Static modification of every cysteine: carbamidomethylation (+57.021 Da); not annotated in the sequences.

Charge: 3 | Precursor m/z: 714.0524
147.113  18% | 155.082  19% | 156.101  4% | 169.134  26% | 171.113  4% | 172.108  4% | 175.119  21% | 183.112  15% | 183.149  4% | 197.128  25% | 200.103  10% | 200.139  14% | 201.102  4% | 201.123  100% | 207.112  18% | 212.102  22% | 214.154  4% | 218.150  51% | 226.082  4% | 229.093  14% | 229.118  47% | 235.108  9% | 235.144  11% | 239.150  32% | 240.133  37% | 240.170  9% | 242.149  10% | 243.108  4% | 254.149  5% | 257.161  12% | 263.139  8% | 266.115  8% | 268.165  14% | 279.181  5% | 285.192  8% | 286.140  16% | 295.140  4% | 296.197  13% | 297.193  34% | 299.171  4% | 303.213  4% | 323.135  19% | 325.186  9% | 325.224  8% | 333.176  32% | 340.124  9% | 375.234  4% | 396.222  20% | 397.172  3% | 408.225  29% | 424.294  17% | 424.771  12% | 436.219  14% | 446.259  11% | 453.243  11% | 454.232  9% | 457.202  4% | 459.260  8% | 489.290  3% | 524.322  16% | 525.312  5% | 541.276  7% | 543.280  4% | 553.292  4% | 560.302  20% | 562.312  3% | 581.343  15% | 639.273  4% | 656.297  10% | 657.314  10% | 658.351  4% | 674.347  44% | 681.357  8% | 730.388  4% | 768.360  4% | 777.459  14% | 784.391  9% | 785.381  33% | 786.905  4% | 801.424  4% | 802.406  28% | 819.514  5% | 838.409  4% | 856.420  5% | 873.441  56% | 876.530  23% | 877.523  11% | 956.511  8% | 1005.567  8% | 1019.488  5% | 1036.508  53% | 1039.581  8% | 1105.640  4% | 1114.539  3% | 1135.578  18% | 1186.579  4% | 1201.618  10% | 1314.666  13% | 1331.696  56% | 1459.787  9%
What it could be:
1. VEGPGIQKPVVYAQNNIDAK (99%)
Modified residues: none | Calculated mass: 2139.1324 Da | Precursor error: +1.4 ppm | Intensity explained: 69% | Bond coverage: 15 of 19 | Protein: Transglutaminase-like domain-containing protein (DPMN_092278, A0A9D4L232) | Protein positions: 712-731 | Taxon: Dreissena polymorpha | Precursor neutral mass: 2139.135 Da
Peak assignments: {"y1+": 147.113, "y2+": 218.150, "y3+": 333.176, "y4+": 446.259, "y5+": 560.302, "y6+": 674.347, "y7+": 802.406, "y8+": 873.441, "y9+": 1036.508, "y10+": 1135.578, "y12+": 1331.696, "y13+": 1459.787, "y18++": 956.511, "b2+": 229.118, "b3+": 286.140, "b6+": 553.292, "b7+": 681.357, "b10+": 1005.567, "y2-H2O+": 200.139, "y5-NH3+": 543.280, "y6-NH3+": 657.314, "y7-H2O+": 784.391, "y7-NH3+": 785.381, "y8-NH3+": 856.420, "y9-NH3+": 1019.488, "y12-NH3+": 1314.666, "b8-H2O++": 396.222, "a2+": 201.123, "int GP": 155.082, "int PV-CO": 169.134, "int GI": 171.113, "int AQ-CO": 172.108, "int PV": 197.128, "int AQ": 200.103, "int YA-CO": 207.112, "int GPG": 212.102, "int IQ-CO": 214.154, "int NN": 229.093, "int YA": 235.108, "int VY-CO": 235.144, "int IQ": 242.149, "int QN": 243.108, "int QK": 257.161, "int VY": 263.139, "int PGI": 268.165, "int PVV": 296.197, "int GIQ": 299.171, "int GPGI": 325.186, "int KPV": 325.224, "int KPVV": 424.294, "int NNID": 457.202, "int PVVY": 459.260, "int PGIQK": 524.322, "int PVVYAQ": 658.351}

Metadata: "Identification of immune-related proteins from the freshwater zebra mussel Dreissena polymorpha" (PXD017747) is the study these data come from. organism=Dreissena polymorpha. Digestion enzyme: trypsin. The mass spectrometer was Q Exactive HF.